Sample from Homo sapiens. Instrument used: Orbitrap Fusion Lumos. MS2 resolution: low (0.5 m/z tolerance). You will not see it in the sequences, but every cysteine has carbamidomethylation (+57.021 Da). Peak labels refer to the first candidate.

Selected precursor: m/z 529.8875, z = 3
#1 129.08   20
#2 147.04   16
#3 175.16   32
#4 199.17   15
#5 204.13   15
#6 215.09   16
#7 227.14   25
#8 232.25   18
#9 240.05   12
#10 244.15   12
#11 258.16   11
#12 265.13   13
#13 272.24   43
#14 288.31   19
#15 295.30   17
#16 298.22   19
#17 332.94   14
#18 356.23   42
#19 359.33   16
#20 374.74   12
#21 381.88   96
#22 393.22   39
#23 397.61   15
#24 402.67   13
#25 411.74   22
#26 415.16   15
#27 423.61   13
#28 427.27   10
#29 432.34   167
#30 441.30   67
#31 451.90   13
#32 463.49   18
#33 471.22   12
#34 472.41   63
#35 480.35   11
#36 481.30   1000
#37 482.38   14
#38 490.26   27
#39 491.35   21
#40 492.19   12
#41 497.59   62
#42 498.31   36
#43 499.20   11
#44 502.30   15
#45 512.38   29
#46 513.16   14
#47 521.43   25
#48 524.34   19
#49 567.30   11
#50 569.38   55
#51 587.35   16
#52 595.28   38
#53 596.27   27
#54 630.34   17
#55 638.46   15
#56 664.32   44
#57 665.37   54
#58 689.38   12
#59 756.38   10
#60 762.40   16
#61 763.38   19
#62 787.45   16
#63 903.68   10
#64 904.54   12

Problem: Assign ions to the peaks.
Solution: y1 = 175.16, y2 = 272.24, y6++ = 381.88, y4-NH3 = 481.30, y4-NH3 M+1 = 482.38, y4 = 498.31, y4 M+1 = 499.20, b5-H2O = 569.38, y6-H3PO4 = 664.32, y5 = 665.37

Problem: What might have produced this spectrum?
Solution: ACPEEPAAPS[Phospho]PEPR (99%)

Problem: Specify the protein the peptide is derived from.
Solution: Kelch repeat and BTB domain-containing protein 11 (KBTBD11, O94819), residues 98 to 111.

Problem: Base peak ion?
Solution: The peak at m/z 481.30 comes from y4-NH3, that is, the last 4 residues (PEPR), charge 1+ after loss of ammonia.